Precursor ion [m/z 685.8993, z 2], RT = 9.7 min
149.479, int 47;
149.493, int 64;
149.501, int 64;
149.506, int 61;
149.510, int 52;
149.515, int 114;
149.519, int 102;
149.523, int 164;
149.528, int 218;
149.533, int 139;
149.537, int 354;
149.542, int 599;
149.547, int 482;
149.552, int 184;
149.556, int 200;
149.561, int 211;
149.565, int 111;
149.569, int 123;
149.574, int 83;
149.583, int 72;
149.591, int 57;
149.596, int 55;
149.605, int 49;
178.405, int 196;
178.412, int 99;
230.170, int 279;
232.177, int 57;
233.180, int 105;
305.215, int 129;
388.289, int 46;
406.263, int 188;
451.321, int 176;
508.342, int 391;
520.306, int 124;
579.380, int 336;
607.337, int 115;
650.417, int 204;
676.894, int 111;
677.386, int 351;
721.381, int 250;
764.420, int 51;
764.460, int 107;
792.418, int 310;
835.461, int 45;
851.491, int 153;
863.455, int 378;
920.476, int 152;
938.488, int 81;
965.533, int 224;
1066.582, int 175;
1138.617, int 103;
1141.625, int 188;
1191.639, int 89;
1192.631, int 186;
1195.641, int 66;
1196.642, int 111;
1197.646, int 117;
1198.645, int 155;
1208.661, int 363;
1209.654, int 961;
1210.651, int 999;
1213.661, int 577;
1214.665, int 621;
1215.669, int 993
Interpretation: [TMTpro]-TNSNAAGK[TMTpro], 99%
Modified residues: a TMTpro tag on the N-terminus and a TMTpro tag on K8
Formula: C45[13C]14H101N13[15N]4O19
Precursor error: +2.2 ppm
Intensity explained: 27%
Backbone bonds with an ion: 7 of 7
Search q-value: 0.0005
Protein: SERPINE1 mRNA-binding protein 1 (SERBP1, Q8NC51)
Stretches of unproven order: none
Fragment annotation: y1 at 451.321, y2 at 508.342, y3 at 579.380, y4 at 650.417, y5 at 764.460, y6 at 851.491, y7 at 965.533, b1 at 406.263, b2 at 520.306, b3 at 607.337, b4 at 721.381, b5 at 792.418, b6 at 863.455, b7 at 920.476, a5 at 764.420, a6 at 835.461, p-H2O^2+ at 676.894, p-NH3^2+ at 677.386, whole tag at 305.215

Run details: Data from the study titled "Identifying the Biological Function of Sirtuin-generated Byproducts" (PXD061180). The sample comes from Homo sapiens. Sample conditions: strain: HCT116; material: cell lysate; extract: soluble fraction after 48-58 °C heat gradient; multiplexed treatments: water control, O-acetyl-ADP-ribose, ADP-ribose, nicotinamide, NAD, AMP (1 mM each). Digestion of the proteins employed trypsin. Peptides were fragmented with HCD and the spectra were recorded on Orbitrap Fusion Lumos.